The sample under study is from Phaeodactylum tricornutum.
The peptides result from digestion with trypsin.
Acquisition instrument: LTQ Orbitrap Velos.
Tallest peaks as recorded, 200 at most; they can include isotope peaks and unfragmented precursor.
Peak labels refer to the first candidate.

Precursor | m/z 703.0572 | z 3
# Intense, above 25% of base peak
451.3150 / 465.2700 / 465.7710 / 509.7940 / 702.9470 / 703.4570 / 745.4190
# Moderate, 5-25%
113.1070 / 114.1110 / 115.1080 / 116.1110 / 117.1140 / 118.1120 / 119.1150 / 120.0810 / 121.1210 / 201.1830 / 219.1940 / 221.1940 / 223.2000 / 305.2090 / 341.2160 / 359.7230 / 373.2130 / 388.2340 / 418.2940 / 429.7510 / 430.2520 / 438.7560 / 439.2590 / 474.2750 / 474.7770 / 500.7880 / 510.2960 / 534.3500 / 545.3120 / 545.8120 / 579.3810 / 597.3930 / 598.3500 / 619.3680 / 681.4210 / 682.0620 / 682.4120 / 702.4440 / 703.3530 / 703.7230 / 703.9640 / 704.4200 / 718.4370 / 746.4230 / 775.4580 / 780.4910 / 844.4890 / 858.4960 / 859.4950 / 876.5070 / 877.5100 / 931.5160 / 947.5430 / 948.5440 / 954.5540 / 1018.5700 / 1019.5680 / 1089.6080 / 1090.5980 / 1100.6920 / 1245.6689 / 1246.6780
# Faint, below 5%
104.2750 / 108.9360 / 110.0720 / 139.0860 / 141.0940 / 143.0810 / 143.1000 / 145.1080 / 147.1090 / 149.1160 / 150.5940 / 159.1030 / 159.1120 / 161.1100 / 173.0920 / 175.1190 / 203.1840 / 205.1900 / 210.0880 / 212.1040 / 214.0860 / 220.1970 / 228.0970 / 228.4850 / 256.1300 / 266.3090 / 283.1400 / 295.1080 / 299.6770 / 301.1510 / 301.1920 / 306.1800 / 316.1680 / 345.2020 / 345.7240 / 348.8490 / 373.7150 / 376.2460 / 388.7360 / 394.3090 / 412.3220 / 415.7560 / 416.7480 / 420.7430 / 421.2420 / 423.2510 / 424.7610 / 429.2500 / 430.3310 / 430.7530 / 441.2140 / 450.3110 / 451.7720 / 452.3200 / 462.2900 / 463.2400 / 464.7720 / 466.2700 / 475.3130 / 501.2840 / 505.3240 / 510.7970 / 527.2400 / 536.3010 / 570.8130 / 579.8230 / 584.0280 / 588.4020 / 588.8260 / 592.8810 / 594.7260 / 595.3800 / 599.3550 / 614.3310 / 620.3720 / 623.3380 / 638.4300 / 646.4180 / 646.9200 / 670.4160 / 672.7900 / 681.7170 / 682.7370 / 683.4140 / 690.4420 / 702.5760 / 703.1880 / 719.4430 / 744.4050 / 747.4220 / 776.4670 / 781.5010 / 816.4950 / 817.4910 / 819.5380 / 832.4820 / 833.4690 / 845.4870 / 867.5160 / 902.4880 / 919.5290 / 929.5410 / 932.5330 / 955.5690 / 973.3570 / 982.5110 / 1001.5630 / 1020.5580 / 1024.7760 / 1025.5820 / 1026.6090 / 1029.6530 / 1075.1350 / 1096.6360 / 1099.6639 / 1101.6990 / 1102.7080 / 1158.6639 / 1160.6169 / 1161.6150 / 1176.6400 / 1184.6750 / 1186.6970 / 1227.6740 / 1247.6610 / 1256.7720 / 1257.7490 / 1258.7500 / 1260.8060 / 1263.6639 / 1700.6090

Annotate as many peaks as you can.
y1 (451.32), y2 (598.35), y2^2 (299.68), y3 (745.42), y3^2 (373.21), y4 (844.49), y5 (931.52), y8 (1160.62), b1 (418.29), b2 (505.32), b3 (619.37), b4 (718.44), b5 (775.46), b6 (876.51), b7 (947.54), b8 (1018.57), b9 (1089.61), b10 (1176.64), b11 (1263.66), y2-64 (534.35), y3-64 (681.42), y3-64^2 (341.22), y4-64 (780.49), y5-64 (867.52), y6-64 (954.55), y7-64 (1025.58), y7-18^2 (536.30), b6-18 (858.50), b7-18 (929.54), b8-17 (1001.56), b11-18 (1245.67), a4 (690.44), int(SNV-18) (283.14), int(SNV) (301.15), whole tag (305.21), reporter (113.11), reporter (114.11), reporter (115.11), reporter (116.11), reporter (117.11), reporter (118.11), reporter (119.12), reporter (121.12), y3^2 13C (373.72), y1 13C (452.32), y2 13C (599.36), b3 13C (620.37), b4 13C (719.44), y3 13C (746.42), y3 13C2 (747.42), b5 13C (776.47), y4-64 13C (781.50), y4 13C (845.49), b6-18 13C (859.50), b6 13C (877.51), b7 13C (948.54), b8 13C (1019.57), y8 13C (1161.62), b11-18 13C (1246.68)

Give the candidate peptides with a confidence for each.
[iTRAQ8plex]-LSNVGTAAASSVFM[Oxidation]K[iTRAQ8plex] (secure, 99%)

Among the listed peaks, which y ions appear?
y1, y2, y3, y4, y5 and y8.